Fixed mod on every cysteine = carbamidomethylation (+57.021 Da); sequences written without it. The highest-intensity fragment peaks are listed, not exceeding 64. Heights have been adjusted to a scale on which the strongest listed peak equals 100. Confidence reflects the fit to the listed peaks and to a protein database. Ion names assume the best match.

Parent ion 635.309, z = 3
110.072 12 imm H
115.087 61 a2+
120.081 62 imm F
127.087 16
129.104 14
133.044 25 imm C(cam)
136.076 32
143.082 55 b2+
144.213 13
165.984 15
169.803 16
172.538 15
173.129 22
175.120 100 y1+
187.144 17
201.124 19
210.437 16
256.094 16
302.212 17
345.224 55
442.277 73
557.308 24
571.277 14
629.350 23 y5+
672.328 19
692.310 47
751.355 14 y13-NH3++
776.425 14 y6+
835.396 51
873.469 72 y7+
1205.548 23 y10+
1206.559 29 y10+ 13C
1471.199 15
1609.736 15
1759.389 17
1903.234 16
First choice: AAADGTLVGDCPFAHFVR
Confidence: 0.90
Calculated mass: 1902.9047 Da | Bond coverage: 6 of 17 | Protein match: glutathione dehydrogenase (ascorbate) (PHATRDRAFT_36641, B7G1X6) | Protein's organism: Phaeodactylum tricornutum

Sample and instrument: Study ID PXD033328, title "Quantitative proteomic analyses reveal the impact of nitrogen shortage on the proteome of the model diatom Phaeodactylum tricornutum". The material is from Phaeodactylum tricornutum. The sample: strain: Pt1 CCMP2561; material: cells; time: 7 days. The digest was prepared with trypsin. Spectra were acquired by HCD fragmentation; the instrument was Q Exactive HF.